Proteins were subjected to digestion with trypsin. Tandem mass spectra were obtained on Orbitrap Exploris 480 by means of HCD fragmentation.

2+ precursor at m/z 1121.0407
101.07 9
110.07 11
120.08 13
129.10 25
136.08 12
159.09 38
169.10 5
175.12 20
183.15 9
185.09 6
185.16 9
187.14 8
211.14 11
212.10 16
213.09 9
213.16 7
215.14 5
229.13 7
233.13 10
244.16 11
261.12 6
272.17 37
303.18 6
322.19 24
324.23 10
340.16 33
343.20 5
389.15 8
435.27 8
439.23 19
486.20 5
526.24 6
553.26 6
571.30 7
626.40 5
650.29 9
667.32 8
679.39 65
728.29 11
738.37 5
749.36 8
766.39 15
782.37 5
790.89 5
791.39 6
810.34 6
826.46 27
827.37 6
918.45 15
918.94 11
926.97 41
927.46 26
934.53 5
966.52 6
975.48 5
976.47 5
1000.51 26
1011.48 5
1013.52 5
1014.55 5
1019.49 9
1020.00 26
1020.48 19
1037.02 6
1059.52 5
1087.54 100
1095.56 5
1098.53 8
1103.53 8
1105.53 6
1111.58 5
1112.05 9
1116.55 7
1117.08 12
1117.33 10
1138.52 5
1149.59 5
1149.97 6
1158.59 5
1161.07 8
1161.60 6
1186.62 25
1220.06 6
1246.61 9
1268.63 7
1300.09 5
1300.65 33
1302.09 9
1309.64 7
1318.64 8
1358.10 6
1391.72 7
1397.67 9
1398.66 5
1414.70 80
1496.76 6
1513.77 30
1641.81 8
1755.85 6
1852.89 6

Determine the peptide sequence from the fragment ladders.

Neutral precursor mass: 2240.067 Da, from m/z 1121.0407 at charge 2+.

y series, reading in from the C-terminus, initial value water plus a proton (19.018):
y1 175.12: +156.10 = R
y2 322.19: +147.07 = F
y3 435.27: +113.08 = L/I
y5 679.39: +244.12 = possibly F + P, or L/I + M
y6 826.46: +147.07 = F
y(n) 1000.51: +174.05 = possibly A + C, or S + S
y(n) 1087.54: +87.03 = S
y(n) 1186.62: +99.08 = V
y(n) 1300.65: +114.03 = N
y(n) 1414.70: +114.05 = N
y(n) 1513.77: +99.07 = V
y(n) 1755.85: +242.08 = a gap, not read here
Last y ion to MH+: 485.22 = a gap, not read here

Starting from a proton (1.007), the b series reads from the N-terminus:
b(n) 389.15: +388.14 = a gap, not read here
b(n) 486.20: +97.05 = P
b(n) 728.29: +242.09 = possibly N + Q
b(n) 827.37: +99.08 = V

These singly charged ions give only part of the sequence: <388.14>P<242.09>VNNVS<174.05>F<244.12>LFR. Leu and Ile weigh the same, so both are written L.

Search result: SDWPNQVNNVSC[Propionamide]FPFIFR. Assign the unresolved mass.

- SDW: calculated 388.138, observed 388.14
- NQ: calculated 242.102, observed 242.09
- C[Propionamide]: calculated 174.046, observed 174.05
- PF: calculated 244.121, observed 244.12
Total: 2240.047 Da calculated, 2240.067 Da from the precursor.

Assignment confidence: probable
Assigned peaks:
175.12: y1
322.19: y2
435.27: y3
679.39: y5
826.46: y6
1000.51: y7
1087.54: y8
1186.62: y9
1300.65: y10
1414.70: y11
1513.77: y12
1641.81: y13
1755.85: y14
926.97: y15²⁺
1020.00: y16²⁺
389.15: b3
486.20: b4
728.29: b6
827.37: b7
1397.67: y11-NH3
918.45: y15-NH3²⁺
1011.48: y16-NH3²⁺
810.34: b7-NH3
212.10: PN internal
340.16: PNQ internal
439.23: PNQV internal
526.24: WPNQ internal
667.32: PNQVNN internal
101.07: imm(Q)
120.08: imm(F)
159.09: imm(W)